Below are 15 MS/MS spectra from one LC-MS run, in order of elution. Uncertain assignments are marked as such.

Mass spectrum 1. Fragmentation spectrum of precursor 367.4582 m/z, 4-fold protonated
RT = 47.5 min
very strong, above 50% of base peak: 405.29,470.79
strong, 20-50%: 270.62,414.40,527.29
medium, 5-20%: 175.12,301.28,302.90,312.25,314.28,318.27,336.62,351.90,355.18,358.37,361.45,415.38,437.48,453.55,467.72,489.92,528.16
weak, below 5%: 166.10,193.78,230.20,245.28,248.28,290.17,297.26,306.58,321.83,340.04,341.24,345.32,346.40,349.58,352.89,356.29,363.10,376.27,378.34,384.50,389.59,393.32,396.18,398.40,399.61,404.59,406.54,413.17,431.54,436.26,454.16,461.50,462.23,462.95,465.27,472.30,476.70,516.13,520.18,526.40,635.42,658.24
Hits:
1) (+229.16)-AILMHRPEDR (confidence 95%)
Ion assignments: 405.29 (y(6)++), 470.79 (y(7)++), 527.29 (y(8)++ or b(3)+), 414.40 (b(2)+), 270.62 (y(6)+++), 467.72 (b(6)-H2O++ or b(6)-NH3++), 351.90 (y(8)+++), 314.28 (y(7)+++), 318.27 (b(6)+++), 301.28 (b(1)+), 175.12 (y(1)+), 415.38 (b(2)+ isotope), 290.17 (y(2)+)

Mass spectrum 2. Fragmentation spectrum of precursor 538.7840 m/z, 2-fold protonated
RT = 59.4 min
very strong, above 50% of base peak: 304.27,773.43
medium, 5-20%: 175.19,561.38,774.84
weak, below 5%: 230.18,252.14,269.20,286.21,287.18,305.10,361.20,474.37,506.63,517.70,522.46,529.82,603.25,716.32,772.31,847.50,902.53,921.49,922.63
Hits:
1) (+229.16)-MLSPDER (confidence 80%)
Ion assignments: 773.43 (b(5)+), 304.27 (y(2)+), 175.19 (y(1)+), 561.38 (b(3)+), 902.53 (b(6)+), 529.82 (precursor-H2O++), 474.37 (b(2)+), 287.18 (y(2)-NH3+), 361.20 (b(1)+), 286.21 (y(2)-H2O+), 716.32 (y(6)+)

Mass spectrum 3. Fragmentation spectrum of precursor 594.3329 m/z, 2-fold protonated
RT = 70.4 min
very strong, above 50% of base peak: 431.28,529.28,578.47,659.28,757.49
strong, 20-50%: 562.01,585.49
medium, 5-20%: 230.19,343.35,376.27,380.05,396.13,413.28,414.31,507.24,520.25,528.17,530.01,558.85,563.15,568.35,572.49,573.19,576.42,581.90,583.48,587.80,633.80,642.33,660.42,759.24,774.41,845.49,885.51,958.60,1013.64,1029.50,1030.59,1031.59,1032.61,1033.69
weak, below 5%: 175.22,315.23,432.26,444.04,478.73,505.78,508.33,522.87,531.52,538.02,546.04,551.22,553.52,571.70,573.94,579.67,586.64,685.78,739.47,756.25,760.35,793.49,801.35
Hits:
1) (+229.16)-LADLDQQR (confidence 98%)
Ion assignments: 757.49 (b(5)+), 431.28 (y(3)+), 529.28 (b(3)+), 659.28 (y(5)+), 585.49 (precursor-H2O++), 845.49 (y(7)+), 642.33 (y(5)-NH3+ or b(4)+), 414.31 (b(2)+), 343.35 (b(1)+), 1013.64 (b(7)+), 885.51 (b(6)+), 413.28 (y(3)-H2O+), 774.41 (y(6)+), 660.42 (y(5)+ isotope), 432.26 (y(3)+ isotope), 315.23 (a(1)+), 739.47 (b(5)-H2O+), 175.22 (y(1)+)

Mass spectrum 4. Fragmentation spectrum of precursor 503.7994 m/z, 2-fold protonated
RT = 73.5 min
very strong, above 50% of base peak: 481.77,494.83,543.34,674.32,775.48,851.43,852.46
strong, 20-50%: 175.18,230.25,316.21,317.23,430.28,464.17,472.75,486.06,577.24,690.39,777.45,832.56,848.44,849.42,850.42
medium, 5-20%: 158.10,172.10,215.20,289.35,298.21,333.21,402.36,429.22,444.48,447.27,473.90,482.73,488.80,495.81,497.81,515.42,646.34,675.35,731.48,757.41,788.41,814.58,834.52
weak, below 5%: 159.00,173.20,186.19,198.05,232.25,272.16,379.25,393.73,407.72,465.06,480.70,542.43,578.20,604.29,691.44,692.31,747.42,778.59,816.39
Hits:
1) (+229.16)-SLLMTGR (confidence 95%)
Ion assignments: 494.83 (precursor-H2O++), 543.34 (b(3)+), 674.32 (b(4)+), 775.48 (b(5)+), 832.56 (b(6)+), 430.28 (b(2)+), 690.39 (y(6)+), 577.24 (y(5)+), 464.17 (y(4)+), 317.23 (b(1)+), 175.18 (y(1)+), 316.21 (y(3)-NH3+), 158.10 (y(1)-NH3+), 215.20 (y(2)-NH3+), 333.21 (y(3)+), 447.27 (y(4)-NH3+), 289.35 (y(5)++), 402.36 (a(2)+), 675.35 (b(4)+ isotope), 515.42 (a(3)+), 757.41 (b(5)-H2O+), 232.25 (y(2)+), 465.06 (y(4)+ isotope), 747.42 (a(5)+), 578.20 (y(5)+ isotope), 691.44 (y(6)+ isotope)

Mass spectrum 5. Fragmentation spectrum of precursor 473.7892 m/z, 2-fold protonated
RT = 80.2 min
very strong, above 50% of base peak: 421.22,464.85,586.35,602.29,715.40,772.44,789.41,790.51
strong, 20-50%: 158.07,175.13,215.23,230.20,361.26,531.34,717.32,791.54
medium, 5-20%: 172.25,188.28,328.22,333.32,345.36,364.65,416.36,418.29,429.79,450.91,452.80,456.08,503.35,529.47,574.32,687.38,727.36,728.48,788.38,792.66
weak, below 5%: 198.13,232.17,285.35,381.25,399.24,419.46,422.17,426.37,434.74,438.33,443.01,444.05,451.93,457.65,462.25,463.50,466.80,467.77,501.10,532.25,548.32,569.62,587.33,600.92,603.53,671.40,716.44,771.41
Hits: unknown

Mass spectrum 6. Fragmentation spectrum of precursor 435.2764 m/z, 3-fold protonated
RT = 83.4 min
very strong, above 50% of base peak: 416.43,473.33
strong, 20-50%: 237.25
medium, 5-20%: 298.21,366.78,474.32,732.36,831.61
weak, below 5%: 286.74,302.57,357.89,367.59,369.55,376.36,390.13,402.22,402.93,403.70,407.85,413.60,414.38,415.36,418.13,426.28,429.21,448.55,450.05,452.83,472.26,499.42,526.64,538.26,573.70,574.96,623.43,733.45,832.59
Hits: no confident match

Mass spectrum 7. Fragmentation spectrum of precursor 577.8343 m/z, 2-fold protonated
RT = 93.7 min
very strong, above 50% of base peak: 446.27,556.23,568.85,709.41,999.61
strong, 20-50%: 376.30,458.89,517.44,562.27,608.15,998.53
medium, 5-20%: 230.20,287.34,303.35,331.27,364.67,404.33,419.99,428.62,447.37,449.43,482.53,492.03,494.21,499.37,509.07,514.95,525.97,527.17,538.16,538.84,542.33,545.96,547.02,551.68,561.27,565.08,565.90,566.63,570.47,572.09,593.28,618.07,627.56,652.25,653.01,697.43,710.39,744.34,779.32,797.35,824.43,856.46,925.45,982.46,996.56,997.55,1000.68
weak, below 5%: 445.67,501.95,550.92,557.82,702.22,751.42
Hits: unidentified

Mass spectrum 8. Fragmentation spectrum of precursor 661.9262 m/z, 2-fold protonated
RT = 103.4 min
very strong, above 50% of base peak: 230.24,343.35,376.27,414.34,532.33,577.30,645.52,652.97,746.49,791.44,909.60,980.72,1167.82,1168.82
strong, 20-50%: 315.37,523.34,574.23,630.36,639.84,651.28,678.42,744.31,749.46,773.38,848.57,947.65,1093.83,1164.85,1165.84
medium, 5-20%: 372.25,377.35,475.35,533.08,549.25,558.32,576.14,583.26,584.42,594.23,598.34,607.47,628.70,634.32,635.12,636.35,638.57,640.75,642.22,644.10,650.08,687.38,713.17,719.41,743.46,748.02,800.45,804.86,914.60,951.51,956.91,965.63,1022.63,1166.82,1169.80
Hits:
1) (+229.16)-ALYLSAVK(+229.16) (confidence 55%)
Ion assignments: 652.97 (precursor-H2O++), 746.49 (y(5)+), 909.60 (y(6)+), 376.27 (y(1)+), 577.30 (b(3)+), 414.34 (b(2)+), 848.57 (b(6)+), 947.65 (b(7)+), 475.35 (y(2)+), 549.25 (a(3)+), 1022.63 (y(7)+), 377.35 (y(1)+ isotope)

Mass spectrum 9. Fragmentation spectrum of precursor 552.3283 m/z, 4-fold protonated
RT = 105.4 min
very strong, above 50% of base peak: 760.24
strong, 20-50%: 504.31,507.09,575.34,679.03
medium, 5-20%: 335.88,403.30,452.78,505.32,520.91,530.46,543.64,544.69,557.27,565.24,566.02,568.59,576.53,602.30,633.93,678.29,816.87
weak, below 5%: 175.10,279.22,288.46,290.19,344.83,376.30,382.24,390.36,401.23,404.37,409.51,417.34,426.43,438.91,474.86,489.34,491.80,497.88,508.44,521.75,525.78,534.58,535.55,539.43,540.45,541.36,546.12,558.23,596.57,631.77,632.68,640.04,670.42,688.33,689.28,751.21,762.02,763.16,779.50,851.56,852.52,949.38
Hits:
1) (+229.16)-HVIRPLLAPEYIATLDR (confidence 95%)
Ion assignments: 760.24 (b(11)++), 507.09 (b(11)+++), 575.34 (y(5)+), 504.31 (y(4)+), 678.29 (b(16)+++ or b(10)++), 520.91 (b(7)-H2O++), 816.87 (b(12)++), 568.59 (b(13)+++), 544.69 (b(12)+++), 543.64 (y(14)+++), 602.30 (b(14)+++), 452.78 (b(10)+++), 576.53 (y(5)+ isotope), 565.24 (b(8)++), 403.30 (y(3)+), 505.32 (y(4)+ isotope), 670.42 (y(6)-H2O+), 688.33 (y(6)+), 344.83 (y(6)++), 426.43 (y(7)++), 539.43 (y(9)++), 290.19 (y(2)+), 851.56 (y(7)+), 689.28 (y(6)+ isotope), 404.37 (y(3)+ isotope)

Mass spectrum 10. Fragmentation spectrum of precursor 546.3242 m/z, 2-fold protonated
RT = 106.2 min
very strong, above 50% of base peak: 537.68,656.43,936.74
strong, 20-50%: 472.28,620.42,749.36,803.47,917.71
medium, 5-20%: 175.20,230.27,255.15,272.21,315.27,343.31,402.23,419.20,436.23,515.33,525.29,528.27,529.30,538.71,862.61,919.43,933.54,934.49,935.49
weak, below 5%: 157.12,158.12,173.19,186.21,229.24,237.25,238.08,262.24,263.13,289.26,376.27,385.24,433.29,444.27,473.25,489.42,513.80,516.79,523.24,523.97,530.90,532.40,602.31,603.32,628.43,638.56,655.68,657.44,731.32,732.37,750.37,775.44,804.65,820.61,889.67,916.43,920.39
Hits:
1) (+229.16)-LEALFNR (confidence 75%)
Ion assignments: 537.68 (precursor-H2O++), 656.43 (b(4)+), 472.28 (b(2)+), 620.42 (y(5)+), 803.47 (b(5)+), 917.71 (b(6)+), 749.36 (y(6)+), 343.31 (b(1)+), 515.33 (a(3)+), 175.20 (y(1)+), 272.21 (y(2)-NH3+), 315.27 (a(1)+), 525.29 (b(3)-H2O+), 419.20 (y(3)-NH3+), 436.23 (y(3)+), 444.27 (a(2)+), 628.43 (a(4)+), 657.44 (b(4)+ isotope), 731.32 (y(6)-H2O+), 289.26 (y(2)+), 158.12 (y(1)-NH3+), 750.37 (y(6)+ isotope), 804.65 (b(5)+ isotope), 532.40 (y(4)-NH3+), 473.25 (b(2)+ isotope)

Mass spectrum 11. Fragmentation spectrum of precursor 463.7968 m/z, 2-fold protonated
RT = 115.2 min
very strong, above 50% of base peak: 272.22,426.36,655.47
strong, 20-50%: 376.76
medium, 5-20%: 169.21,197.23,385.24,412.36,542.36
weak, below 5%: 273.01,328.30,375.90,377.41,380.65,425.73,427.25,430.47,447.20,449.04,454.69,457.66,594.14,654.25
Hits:
1) (+229.16)-LAQLPVG (confidence 40%)
Ion assignments: 655.47 (b(4)+), 272.22 (y(3)+), 542.36 (b(3)+), 385.24 (y(4)+)

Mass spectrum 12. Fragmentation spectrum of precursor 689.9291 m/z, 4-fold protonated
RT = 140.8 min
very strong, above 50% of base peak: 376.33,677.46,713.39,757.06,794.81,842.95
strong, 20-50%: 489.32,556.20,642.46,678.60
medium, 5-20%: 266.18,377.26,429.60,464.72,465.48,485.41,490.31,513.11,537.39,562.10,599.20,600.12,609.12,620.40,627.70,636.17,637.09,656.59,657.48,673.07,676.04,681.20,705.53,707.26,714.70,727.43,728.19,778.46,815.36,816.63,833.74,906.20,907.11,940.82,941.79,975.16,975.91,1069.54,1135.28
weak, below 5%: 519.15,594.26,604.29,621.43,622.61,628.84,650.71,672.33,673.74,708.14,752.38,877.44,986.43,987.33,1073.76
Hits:
1) (+229.16)-K(+229.16)NGTLLIGVVTEPVSLGMIK(+229.16) (confidence 95%)
Ion assignments: 842.95 (b(12)++), 677.46 (y(4)+), 376.33 (y(1)+), 489.32 (y(2)+), 678.60 (y(4)+ isotope), 620.40 (y(3)+), 727.43 (b(10)++), 975.16 (b(15)-H2O++), 537.39 (y(8)++), 600.12 (b(7)++), 1069.54 (b(17)++), 940.82 (b(14)++ or y(16)-H2O++), 490.31 (y(2)+ isotope), 377.26 (y(1)+ isotope), 621.43 (y(3)+ isotope), 1073.76 (y(8)+), 877.44 (y(6)+)

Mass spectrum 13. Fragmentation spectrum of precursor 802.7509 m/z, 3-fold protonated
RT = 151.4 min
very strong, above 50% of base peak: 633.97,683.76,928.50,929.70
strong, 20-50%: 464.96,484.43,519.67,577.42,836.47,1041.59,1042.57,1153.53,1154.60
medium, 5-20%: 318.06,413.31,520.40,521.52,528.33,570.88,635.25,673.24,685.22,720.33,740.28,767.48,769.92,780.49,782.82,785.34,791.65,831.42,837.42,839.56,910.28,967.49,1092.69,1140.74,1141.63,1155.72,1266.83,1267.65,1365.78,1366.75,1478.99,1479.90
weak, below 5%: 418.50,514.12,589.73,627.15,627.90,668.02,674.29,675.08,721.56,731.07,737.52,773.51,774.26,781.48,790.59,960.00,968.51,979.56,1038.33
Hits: no confident match

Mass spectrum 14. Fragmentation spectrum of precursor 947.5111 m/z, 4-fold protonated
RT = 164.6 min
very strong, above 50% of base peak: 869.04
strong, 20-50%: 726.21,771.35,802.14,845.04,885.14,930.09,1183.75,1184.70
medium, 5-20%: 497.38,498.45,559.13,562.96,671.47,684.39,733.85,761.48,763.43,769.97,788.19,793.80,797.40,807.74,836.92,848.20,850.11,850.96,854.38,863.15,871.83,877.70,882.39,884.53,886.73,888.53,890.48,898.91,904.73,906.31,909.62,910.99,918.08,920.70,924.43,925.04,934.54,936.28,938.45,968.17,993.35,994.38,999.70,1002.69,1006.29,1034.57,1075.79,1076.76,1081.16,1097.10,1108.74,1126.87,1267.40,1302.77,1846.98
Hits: unidentified

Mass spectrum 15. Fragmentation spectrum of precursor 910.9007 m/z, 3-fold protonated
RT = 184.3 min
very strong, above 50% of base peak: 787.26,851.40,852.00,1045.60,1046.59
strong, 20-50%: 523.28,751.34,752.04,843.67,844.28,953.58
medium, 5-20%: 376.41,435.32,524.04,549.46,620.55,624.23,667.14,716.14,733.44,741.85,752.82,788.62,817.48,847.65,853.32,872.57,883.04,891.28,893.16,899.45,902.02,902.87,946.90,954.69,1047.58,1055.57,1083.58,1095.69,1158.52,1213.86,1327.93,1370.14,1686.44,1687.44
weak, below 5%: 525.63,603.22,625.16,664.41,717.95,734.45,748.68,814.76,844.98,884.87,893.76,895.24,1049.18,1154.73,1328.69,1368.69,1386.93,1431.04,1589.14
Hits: unknown

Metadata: Species: Paratrimastix pyriformis. Experimental condition: material: cells; tmt channels: differential centrifugation subcellular fractions (LOPIT). Digestion: trypsin. Instrument and fragmentation method: Orbitrap Fusion, CID. Expect fragment mass errors of up to 0.5 m/z.